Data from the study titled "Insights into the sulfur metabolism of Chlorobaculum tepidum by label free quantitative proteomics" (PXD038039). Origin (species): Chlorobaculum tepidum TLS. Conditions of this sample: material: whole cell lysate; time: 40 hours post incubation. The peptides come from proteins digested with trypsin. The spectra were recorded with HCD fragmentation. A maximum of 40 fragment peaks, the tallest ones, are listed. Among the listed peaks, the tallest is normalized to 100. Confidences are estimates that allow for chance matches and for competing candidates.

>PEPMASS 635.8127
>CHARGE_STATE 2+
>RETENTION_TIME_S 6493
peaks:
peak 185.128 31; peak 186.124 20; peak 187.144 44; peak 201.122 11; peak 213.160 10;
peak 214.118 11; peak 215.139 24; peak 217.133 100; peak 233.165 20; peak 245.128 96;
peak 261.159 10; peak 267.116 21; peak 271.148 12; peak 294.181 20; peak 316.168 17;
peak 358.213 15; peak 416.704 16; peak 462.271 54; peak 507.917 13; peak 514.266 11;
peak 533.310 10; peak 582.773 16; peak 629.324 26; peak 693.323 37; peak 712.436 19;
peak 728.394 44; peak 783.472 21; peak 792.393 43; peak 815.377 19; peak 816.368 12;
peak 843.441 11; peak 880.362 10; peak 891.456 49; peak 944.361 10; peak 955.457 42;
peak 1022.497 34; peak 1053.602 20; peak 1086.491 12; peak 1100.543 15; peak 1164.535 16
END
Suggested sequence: ALMYVEEM(ox)LR (fairly confident, 90%)
Calculated monoisotopic mass: 1269.6097 Da | Precursor error: +0.9 ppm | Explained intensity: 33% | Backbone bonds with an ion: 4 of 9 | Protein match: NAD-dependent epimerase/dehydratase domain-containing protein (CT0189, Q8KFY1) | Residues: 140-149 | Organism: Chlorobaculum tepidum | Stretches of unproven order: A1-L2, E6-R10
Labelled peaks: y5 at 693.323, y6 at 792.393, y7 at 955.457, y8 at 1086.491, b2 at 185.128, b3 at 316.168, y5-CH4SO at 629.324, y6-CH4SO at 728.394, y7-CH4SO at 891.456, y8-CH4SO at 1022.497